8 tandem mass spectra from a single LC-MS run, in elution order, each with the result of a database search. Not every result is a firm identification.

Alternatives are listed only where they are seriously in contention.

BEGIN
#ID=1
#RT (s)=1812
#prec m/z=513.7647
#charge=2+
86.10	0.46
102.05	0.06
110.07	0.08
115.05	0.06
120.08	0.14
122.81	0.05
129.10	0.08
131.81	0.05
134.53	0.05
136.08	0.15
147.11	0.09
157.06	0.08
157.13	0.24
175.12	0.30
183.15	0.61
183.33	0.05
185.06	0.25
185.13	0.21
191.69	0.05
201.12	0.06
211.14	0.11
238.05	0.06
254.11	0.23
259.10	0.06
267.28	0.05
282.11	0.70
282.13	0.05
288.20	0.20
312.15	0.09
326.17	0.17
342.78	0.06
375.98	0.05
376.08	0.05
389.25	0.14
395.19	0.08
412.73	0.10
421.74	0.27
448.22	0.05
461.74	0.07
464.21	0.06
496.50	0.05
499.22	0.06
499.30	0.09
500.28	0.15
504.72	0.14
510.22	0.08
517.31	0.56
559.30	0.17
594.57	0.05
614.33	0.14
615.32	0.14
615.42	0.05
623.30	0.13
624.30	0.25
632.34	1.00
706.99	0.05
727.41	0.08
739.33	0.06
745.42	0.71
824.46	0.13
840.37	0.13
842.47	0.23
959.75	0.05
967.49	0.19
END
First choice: SN(-17.03)PLDQTLR
Confidence in the match: 75%
Could also be: none
Observed mass: 1025.515 Da
Ion assignments:
immonium L/I: 86.10
a2: 157.06
y1: 175.12
PL-28 internal: 183.15
b2: 185.06
PL internal: 211.14
a3: 254.11
b3: 282.11
y2: 288.20
PLD internal: 326.17
y3: 389.25
b4: 395.19
y7-18^2: 412.73
y7^2: 421.74
y8-17^2: 461.74
y4-18: 499.30
y4-17: 500.28
b5: 510.22
y4: 517.31
y5-18: 614.33
y5: 632.34
y6-18: 727.41
b7: 739.33
y6: 745.42
y7-18: 824.46
y7: 842.47

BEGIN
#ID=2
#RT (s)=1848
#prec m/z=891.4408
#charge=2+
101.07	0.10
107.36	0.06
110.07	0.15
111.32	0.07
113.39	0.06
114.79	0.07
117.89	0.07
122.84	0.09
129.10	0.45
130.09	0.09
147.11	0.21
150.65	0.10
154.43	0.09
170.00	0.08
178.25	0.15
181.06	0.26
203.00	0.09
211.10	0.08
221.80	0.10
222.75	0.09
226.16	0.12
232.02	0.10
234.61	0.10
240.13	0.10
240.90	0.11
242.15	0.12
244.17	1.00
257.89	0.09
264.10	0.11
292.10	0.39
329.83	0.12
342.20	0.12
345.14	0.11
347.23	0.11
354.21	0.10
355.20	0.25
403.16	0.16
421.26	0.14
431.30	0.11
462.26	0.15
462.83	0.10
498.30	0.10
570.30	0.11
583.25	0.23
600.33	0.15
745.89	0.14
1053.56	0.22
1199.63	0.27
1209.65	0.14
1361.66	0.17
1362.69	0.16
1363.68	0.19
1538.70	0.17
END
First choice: M(+31.99)QKYEQTLQDLQPK
Confidence in the match: 40%
Could also be: none
Observed mass: 1780.867 Da
Ion assignments:
immonium Q: 101.07
y1-18: 129.10
y1-17: 130.09
y1: 147.11
y2-18: 226.16
LQ internal: 242.15
y2: 244.17
a2: 264.10
b2: 292.10
y3-18: 354.21
y3-17: 355.20
b3-17: 403.16
b4: 583.25
y5: 600.33
y12^2: 745.89
y9-17: 1053.56
y10: 1199.63
y11: 1362.69
y11+i: 1363.68
b12: 1538.70

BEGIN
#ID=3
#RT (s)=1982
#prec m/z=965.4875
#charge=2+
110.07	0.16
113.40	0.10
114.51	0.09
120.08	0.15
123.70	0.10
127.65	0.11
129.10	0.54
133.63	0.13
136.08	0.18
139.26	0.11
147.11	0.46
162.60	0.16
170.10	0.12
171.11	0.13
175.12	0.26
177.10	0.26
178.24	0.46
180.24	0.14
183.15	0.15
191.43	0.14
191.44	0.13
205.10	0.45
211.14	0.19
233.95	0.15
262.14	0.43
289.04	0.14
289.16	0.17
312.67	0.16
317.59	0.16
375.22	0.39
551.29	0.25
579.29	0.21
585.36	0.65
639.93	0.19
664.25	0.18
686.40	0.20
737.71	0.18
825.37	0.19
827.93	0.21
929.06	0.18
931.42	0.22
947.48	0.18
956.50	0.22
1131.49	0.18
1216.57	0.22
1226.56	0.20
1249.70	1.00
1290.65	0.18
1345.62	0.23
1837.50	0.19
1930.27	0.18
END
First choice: GFAGW(+15.99)DESHKLTPILDK
Confidence in the match: 60%
Could also be: GFAGWDESH(+15.99)KLTPILDK (prob. 10%)
Localization is not certain.
Observed mass: 1928.960 Da
Ion assignments, assuming the first:
immonium H: 110.07
immonium F: 120.08
y1-18: 129.10
y1: 147.11
a2: 177.10
b2: 205.10
y2: 262.14
y3: 375.22
y5: 585.36
y6: 686.40
y14^2: 827.93
b10: 1131.49
b11-18: 1226.56
b12: 1345.62

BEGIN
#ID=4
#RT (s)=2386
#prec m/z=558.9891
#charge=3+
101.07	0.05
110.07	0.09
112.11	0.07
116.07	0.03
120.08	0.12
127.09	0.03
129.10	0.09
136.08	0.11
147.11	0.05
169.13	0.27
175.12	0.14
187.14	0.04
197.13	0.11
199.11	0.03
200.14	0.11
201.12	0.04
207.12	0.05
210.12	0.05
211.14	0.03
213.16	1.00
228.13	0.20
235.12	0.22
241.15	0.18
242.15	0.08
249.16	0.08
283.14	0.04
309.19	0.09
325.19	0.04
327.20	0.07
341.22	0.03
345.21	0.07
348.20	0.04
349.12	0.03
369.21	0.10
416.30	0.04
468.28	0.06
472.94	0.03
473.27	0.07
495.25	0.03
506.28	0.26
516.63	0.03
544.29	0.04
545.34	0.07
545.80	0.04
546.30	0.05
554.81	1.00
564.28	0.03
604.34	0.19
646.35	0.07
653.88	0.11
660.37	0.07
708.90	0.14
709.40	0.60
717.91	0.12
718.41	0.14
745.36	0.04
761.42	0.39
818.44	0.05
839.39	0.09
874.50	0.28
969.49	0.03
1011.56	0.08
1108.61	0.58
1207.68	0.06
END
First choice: (+26.02)-TIQVVPHITDEIKR
Confidence in the match: 75%
Could also be: none
Observed mass: 1673.945 Da
Ion assignments:
immonium Q: 101.07
immonium H: 110.07
VP-28 internal: 169.13
y1: 175.12
VP internal: 197.13
y3-17^2: 200.14
PH-28 internal: 207.12
a2: 213.16
QV internal: 228.13
PH internal: 235.12
b2: 241.15
IQ internal: 242.15
QVV internal: 327.20
a3: 341.22
PHI internal: 348.20
b3: 369.21
y3: 416.30
b4: 468.28
y8^2: 506.28
y13^3: 516.63
y4: 545.34
y9-18^2: 545.80
y9^2: 554.81
PHITD internal: 564.28
y10^2: 604.34
y11^2: 653.88
y5: 660.37
y12-18^2: 708.90
y12-17^2: 709.40
y12^2: 717.91
y12^2+i: 718.41
y6: 761.42
y7: 874.50
y8: 1011.56
y9: 1108.61
y10: 1207.68

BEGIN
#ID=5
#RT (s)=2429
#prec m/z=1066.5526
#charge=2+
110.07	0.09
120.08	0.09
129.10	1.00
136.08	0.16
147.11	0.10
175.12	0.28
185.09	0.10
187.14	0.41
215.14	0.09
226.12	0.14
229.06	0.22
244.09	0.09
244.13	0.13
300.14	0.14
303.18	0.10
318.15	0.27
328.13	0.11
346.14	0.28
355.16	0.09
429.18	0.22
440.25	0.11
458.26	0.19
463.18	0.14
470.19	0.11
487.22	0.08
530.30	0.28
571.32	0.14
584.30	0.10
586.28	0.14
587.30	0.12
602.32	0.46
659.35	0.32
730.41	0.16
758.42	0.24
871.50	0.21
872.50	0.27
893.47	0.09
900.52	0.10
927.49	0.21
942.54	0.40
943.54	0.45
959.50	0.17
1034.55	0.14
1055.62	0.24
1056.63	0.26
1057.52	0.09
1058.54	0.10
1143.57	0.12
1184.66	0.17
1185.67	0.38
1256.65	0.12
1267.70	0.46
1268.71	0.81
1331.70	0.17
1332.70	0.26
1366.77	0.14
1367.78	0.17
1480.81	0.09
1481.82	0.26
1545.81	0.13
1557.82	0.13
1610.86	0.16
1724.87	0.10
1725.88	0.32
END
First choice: TIKDEN(+0.98)VM(+15.99)ELALVENIQR
Confidence in the match: 85%
Could also be: TIKDENVM(+15.99)ELALVENIQR via the M+1 peak (prob. 10%)
The 1 Da shift has two readings: isotope or deamidation.
Observed mass: 2131.091 Da; Stretches of unproven order: T1-I2, K3-D4, N6-V7, N15-I16
Ion assignments, assuming the first:
y1: 175.12
a2: 187.14
b2: 215.14
y2: 303.18
b4-18: 440.25
b4: 458.26
y4: 530.30
b5: 587.30
y5: 659.35
y6: 758.42
y7: 871.50
y8: 942.54
y8+i: 943.54
precursor-64^2: 1034.55
y9: 1055.62
y9+i: 1056.63
y10: 1184.66
y11-64: 1267.70
y11: 1331.70
y11+i: 1332.70
y12-64: 1366.77
y12-64+i: 1367.78

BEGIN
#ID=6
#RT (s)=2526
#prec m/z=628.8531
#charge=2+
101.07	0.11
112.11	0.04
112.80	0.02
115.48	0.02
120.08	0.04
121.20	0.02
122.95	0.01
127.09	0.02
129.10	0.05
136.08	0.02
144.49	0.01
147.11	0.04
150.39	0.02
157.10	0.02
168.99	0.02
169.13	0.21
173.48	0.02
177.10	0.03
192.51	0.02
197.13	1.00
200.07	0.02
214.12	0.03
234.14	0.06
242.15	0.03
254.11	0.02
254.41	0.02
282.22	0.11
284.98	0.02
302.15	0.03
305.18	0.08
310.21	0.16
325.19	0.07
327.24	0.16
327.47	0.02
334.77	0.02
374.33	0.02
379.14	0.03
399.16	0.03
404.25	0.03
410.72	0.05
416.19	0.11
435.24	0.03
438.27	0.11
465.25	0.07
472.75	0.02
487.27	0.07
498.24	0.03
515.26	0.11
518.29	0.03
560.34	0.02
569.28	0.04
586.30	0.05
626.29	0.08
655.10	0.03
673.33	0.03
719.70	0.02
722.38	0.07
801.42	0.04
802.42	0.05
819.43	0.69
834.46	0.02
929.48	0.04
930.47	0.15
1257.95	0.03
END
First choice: (+26.02)-LGIQPGFNVASK
Confidence in the match: 90%
Could also be: none
Observed mass: 1255.692 Da; Stretches of unproven order: L1-G2, G6-F7
Ion assignments:
immonium Q: 101.07
a1: 112.11
immonium F: 120.08
y1-18: 129.10
y1: 147.11
a2: 169.13
b2: 197.13
NV internal: 214.12
y2: 234.14
IQ internal: 242.15
a3: 282.22
PGF internal: 302.15
y3: 305.18
b3: 310.21
y4: 404.25
PGFN internal: 416.19
b4: 438.27
y9-18^2: 465.25
PGFNV internal: 515.26
y5: 518.29
PGFNVA internal: 586.30
y7: 722.38
y8-18: 801.42
y8: 819.43
y9-18: 929.48
y9-17: 930.47

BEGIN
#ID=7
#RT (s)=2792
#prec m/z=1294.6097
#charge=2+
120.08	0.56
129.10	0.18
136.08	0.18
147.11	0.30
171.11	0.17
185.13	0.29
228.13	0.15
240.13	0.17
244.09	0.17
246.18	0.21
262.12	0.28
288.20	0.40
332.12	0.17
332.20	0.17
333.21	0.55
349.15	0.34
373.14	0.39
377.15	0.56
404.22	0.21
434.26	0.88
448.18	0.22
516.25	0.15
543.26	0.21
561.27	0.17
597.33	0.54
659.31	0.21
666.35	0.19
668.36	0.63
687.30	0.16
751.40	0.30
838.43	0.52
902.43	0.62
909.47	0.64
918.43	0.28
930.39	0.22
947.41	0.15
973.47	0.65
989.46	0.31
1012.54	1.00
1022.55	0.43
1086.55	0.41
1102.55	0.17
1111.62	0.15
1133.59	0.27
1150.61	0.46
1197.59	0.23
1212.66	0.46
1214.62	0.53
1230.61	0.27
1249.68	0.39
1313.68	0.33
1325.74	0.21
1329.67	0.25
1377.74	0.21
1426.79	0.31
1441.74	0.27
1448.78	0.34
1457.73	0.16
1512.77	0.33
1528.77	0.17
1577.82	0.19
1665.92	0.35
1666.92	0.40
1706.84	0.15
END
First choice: LAFNDE(+14.02)NEEAQVQLASM(+15.99)AYTSVK
Confidence in the match: 60%
Could also be: LAFNDENE(+14.02)EAQVQLASM(+15.99)AYTSVK (prob. 25%)
Localization is not certain.
Observed mass: 2587.205 Da
Ion assignments, assuming the first:
immonium F: 120.08
y1-18: 129.10
immonium Y: 136.08
y1: 147.11
b2: 185.13
QV internal: 228.13
NE internal: 244.09
y2: 246.18
FN internal: 262.12
b3: 332.20
y3: 333.21
NDE(+14.02) internal: 373.14
FND internal: 377.15
y4: 434.26
AFND internal: 448.18
b5-18: 543.26
b5: 561.27
y5: 597.33
y6: 668.36
b6-17: 687.30
y7-64: 751.40
y8-64: 838.43
y8: 902.43
y9-64: 909.47
b8-17: 930.39
b8: 947.41
y9: 973.47
y10-64: 1022.55
y10: 1086.55
y11-64: 1150.61
y11-17: 1197.59
y11: 1214.62
y12-64: 1249.68
y12: 1313.68
y13-64: 1377.74
y13: 1441.74
y14-64: 1448.78
y14: 1512.77
y15-64: 1577.82

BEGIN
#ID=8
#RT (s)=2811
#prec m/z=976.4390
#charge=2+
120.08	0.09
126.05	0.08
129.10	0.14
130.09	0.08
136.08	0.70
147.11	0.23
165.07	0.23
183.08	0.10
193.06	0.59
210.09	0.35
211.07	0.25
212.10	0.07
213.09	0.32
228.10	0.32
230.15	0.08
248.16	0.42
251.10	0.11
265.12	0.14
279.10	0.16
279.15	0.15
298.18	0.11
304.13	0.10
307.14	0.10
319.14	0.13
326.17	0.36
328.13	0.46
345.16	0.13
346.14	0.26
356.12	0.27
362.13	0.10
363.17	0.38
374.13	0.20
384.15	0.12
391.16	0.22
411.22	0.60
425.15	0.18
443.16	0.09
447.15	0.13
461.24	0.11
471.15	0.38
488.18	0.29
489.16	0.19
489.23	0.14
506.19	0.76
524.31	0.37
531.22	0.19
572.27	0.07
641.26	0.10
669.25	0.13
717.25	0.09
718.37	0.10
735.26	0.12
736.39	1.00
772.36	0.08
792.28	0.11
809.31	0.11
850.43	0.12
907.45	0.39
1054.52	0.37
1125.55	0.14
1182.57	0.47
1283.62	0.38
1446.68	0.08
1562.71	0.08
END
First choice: (+42.01)-QGYDYTGAFGNPDIYTK
Confidence in the match: 35%
Could also be: none
Observed mass: 1950.863 Da
Ion assignments:
immonium F: 120.08
y1-18: 129.10
y1-17: 130.09
immonium Y: 136.08
y1: 147.11
b2-18: 210.09
b2-17: 211.07
NP internal: 212.10
PD internal: 213.09
b2: 228.10
y2-18: 230.15
y2: 248.16
YD-28 internal: 251.10
YT internal: 265.12
YD internal: 279.10
FGN internal: 319.14
PDI internal: 326.17
a3: 363.17
b3-17: 374.13
GNPD internal: 384.15
b3: 391.16
y3: 411.22
b4-18: 488.18
b4-17: 489.16
PDIY internal: 489.23
b4: 506.19
y4: 524.31
a5: 641.26
b5: 669.25
y6-18: 718.37
y6: 736.39
y14-18^2: 772.36
b7-18: 809.31
y7: 850.43
y8: 907.45
y9: 1054.52
y10: 1125.55
y11: 1182.57
y12: 1283.62
y13: 1446.68

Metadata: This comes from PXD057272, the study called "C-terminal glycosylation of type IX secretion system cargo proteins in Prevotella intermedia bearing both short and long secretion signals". The specimen is from Prevotella intermedia ATCC 25611 = DSM 20706. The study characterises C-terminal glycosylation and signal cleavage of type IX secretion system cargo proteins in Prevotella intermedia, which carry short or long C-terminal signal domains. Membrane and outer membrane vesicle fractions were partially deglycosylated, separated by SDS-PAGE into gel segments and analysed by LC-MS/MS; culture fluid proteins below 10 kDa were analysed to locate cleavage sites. Experimental condition: strain: ATCC 25611; medium: brain-heart infusion and tryptic soy broth with hemin, vitamin K and cysteine; time: 24 h growth. Enzyme: trypsin. The peptides were measured on Orbitrap Fusion Lumos.